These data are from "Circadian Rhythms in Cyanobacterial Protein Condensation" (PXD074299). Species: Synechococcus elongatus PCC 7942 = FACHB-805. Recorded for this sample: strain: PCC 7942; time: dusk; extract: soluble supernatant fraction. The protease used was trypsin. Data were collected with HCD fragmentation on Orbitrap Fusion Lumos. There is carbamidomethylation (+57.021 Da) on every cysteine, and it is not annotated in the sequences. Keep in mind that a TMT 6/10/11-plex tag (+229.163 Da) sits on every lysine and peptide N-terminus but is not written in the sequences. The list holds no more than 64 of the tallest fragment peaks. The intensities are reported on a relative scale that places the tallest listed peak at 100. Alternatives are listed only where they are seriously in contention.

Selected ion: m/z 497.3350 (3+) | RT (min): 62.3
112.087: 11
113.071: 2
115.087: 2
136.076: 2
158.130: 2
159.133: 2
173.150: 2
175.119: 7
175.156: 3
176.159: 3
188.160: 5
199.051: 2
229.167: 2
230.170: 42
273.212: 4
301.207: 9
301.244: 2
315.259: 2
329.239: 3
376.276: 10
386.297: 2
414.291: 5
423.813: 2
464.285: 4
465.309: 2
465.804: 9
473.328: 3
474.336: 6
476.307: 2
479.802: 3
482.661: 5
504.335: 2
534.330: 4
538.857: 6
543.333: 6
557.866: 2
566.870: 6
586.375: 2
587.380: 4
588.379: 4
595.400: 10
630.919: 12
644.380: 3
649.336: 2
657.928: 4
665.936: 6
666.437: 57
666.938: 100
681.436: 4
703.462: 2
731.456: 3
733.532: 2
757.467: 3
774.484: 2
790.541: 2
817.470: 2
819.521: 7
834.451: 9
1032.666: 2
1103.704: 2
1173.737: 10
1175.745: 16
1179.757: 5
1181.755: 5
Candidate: AIETLKK
Reliability: very high, 99%
Mods: only the fixed ones
Chemical formula: C60[13C]12H127N12[15N]3O17
Precursor neutral mass: 1488.983 Da
Residues whose order the peaks leave open: none
Peaks accounted for:
* 230.17 = tag ion
* 273.21 = a1
* 301.21 = b1
* 376.28 = y1
* 386.30 = a2
* 414.29 = b2
* 423.81 = y3++
* 474.34 = y4++
* 538.86 = y5++
* 543.33 = b3
* 557.87 = b6++
* 595.40 = y6++
* 644.38 = b4
* 733.53 = y2
* 757.47 = b5